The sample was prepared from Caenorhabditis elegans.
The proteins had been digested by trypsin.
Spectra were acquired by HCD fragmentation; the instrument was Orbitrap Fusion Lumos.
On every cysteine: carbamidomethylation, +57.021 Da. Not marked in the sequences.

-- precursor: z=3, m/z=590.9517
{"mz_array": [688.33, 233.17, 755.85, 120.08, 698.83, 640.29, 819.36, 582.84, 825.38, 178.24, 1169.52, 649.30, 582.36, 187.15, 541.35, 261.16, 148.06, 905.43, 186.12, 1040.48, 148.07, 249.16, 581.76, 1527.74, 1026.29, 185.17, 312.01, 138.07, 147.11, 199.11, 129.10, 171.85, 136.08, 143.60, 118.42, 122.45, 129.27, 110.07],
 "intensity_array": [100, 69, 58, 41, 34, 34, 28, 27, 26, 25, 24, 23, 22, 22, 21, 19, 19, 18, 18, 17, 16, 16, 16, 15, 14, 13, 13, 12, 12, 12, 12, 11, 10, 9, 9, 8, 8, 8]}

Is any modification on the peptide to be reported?
The answer is no.

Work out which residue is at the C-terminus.
Arginine, R.

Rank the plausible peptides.
FLNVQESQHPEEGTR
How sure: confident

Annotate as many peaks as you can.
{"y6": 688.33, "a2": 233.17, "y13++": 755.85, "F immonium": 120.08, "y12++": 698.83, "y11-H2O++": 640.29, "y7": 825.38, "y10": 1169.52, "y11++": 649.30, "b2": 261.16, "y9": 1040.48, "H immonium": 110.07}